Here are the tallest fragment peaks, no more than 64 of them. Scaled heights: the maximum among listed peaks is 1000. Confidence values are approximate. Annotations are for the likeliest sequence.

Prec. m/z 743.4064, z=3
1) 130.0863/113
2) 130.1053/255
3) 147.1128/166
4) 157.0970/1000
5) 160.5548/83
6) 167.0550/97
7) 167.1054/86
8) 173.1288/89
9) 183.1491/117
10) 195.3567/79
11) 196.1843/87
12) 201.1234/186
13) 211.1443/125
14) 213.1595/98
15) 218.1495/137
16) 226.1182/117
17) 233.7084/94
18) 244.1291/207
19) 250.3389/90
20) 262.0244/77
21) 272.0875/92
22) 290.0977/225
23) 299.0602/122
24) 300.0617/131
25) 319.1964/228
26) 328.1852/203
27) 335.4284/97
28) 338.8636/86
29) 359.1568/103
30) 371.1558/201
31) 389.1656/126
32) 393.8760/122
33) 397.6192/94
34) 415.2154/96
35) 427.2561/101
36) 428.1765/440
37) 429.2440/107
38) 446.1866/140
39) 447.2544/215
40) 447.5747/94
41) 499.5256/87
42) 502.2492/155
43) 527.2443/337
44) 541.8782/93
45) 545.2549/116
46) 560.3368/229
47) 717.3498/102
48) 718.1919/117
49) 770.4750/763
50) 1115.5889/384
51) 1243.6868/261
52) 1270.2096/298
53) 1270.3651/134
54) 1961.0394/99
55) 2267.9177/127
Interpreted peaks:
* 147.1128 = y1 +K
* 218.1495 = y2 +A
* 319.1964 = y3 +T
* 447.2544 = y4 +Q
* 560.3368 = y5 +I
* 770.4750 = y7 +PL
* 1115.5889 = y10 +DTE
* 1243.6868 = y11 +K
* 157.0970 = b1 +[Carbamyl]-I
* 244.1291 = b2 +S
* 359.1568 = b3 +D
* 446.1866 = b4 +S
* 545.2549 = b5 +V
* 130.0863 = y1-17
* 201.1234 = y2-17
* 429.2440 = y4-18
* 226.1182 = b2-18
* 428.1765 = b4-18
* 527.2443 = b5-18
* 183.1491 = int(PL-28)
* 211.1443 = int(PL)
* 213.1595 = int(VL)
* 272.0875 = int(SDS-18)
* 290.0977 = int(SDS)
* 328.1852 = int(LVD)
* 389.1656 = int(SDSV)
* 415.2154 = int(DSVL)
* 427.2561 = int(VLVD)
Matches:
- [Carbamyl]-ISDSVLVDIKDTEPLIQTAK, good, 90%
Calculated monoisotopic mass: 2227.1947 Da; Mass error: +1.2 ppm; Share of listed intensity explained: 67%; Cleavages seen: 13 of 19; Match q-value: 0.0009; From protein: T-complex protein 1 subunit epsilon (CCT5, P48643); Residues: 151-170; Taxon: Homo sapiens; Measured neutral mass: 2227.197 Da; Residues the ladder does not order: L6-I9, D11-E13, P14-L15

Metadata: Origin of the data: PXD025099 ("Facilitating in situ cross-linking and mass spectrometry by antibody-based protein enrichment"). Material from Homo sapiens was analysed. For digestion, trypsin was used. Acquisition: HCD on Q Exactive HF.